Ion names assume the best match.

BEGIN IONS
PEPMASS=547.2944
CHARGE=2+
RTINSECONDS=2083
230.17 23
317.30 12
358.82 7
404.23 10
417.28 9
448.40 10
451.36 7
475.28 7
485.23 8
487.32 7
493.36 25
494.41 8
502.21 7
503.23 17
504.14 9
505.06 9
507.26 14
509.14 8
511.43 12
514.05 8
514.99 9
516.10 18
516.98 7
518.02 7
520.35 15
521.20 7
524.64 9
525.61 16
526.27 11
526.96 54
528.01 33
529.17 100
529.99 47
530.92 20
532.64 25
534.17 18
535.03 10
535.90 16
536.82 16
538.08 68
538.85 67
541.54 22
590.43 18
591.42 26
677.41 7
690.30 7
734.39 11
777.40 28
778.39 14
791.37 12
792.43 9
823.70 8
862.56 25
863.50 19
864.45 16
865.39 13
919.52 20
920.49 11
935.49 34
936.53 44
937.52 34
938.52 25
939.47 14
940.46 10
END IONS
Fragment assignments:
ion	m/z
y5	417.28
y7 +SS	591.42
y8 +V	690.30
y9 +S	777.40
b1 +(tmt)-S	317.30
b2 +S	404.23
b3 +V	503.23
b4 +S	590.43
b5 +S	677.41
b6 +G	734.39
b8 +GA	862.56
b9 +G	919.52
y6-NH3	487.32
b3-H2O	485.23
a3	475.28
precursor-H2O²⁺	538.08
y9 M+1	778.39
b9 M+1	920.49
Likeliest peptide: (tmt)-SSVSSGGAGR
Assignment confidence: 99%
Modified residues: a TMT 6/10/11-plex tag on the N-terminus
Explained intensity: 25%
Protein match: Kinetochore protein NDC80 homolog (NDC80, O14777)
Protein positions: 4-13
Protein's organism: Homo sapiens

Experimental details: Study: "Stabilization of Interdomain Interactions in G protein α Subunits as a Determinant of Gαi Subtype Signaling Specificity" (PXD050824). Sample: Homo sapiens. Digestion was done with trypsin. Instrument: Orbitrap Fusion; fragmentation: CID. Fragment tolerance: 0.5 m/z.